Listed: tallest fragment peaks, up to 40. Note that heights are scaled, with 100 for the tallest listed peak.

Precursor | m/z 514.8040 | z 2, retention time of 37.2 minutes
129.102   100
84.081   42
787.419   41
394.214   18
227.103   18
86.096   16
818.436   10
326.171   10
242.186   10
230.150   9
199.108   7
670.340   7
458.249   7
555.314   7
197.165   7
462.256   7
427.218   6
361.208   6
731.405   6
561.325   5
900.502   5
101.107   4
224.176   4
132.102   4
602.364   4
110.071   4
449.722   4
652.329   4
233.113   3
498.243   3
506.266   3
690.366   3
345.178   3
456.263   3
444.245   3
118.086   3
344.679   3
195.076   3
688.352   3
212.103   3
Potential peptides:
- KLPEVTKDV 0.99
Modified residues: none; Chemical formula: C46H81N11O15; Calculated mass: 1027.5914 Da; Precursor mass error: +2.0 ppm; Source protein: Serpin H1 (SERPINH1, P50454); Position in protein: 184-192; Taxon: Homo sapiens; Measured neutral mass: 1027.593 Da; Stretches of unproven order: none
Ions assigned: 84.081 [imm K-NH3]; 86.096 [imm L/I]; 101.107 [a1]; 118.086 [y1]; 224.176 [b2-H2O]; 233.113 [y2]; 242.186 [b2]; 326.171 [internal PEV]; 345.178 [internal TKD]; 361.208 [y3]; 394.214 [y7^2+]; 427.218 [internal PEVT]; 444.245 [y4-H2O]; 456.263 [b8^2+]; 462.256 [y4]; 555.314 [internal PEVTK]; 561.325 [y5]; 670.340 [internal PEVTKD]; 690.366 [y6]; 787.419 [y7]; 900.502 [y8]

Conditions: The sample was prepared from Homo sapiens. The peptides under study were measured in the absence of a protease digestion step. Note that the data were acquired on Orbitrap Fusion with HCD fragmentation.